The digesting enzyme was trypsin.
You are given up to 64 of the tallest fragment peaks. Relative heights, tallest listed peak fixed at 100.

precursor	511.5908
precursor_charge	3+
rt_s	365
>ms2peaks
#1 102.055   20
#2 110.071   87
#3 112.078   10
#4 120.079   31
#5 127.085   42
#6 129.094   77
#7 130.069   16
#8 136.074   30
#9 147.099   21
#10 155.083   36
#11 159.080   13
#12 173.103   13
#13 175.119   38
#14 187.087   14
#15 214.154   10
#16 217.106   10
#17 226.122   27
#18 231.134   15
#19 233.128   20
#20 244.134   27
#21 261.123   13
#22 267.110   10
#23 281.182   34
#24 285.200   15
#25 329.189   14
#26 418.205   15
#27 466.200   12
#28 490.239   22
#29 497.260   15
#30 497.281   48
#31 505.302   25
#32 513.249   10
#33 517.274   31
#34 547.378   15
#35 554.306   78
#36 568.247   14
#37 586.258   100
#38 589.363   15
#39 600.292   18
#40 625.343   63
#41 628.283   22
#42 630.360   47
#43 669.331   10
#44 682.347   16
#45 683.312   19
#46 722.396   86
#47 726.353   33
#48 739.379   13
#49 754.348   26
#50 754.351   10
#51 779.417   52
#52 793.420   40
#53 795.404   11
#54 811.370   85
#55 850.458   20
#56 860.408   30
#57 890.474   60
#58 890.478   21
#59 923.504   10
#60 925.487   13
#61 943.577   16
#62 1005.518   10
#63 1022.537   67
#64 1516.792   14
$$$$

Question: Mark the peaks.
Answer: y(1) 175.12, y(5) 497.28, y(6) 554.31, y(7) 625.34, y(8) 722.40, y(9) 779.42, y(10) 850.46, b(6) 586.26, b(7) 683.31, b(8) 754.35, b(9) 811.37, b(11)++ 490.24, b(6)-H2O 568.25, a(8) 726.35, E immonium 102.06

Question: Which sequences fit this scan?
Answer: DRGEAGPAGPAGPAGPR
Assignment confidence: very strong

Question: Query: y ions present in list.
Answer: y1, y5, y6, y7, y8, y9 and y10.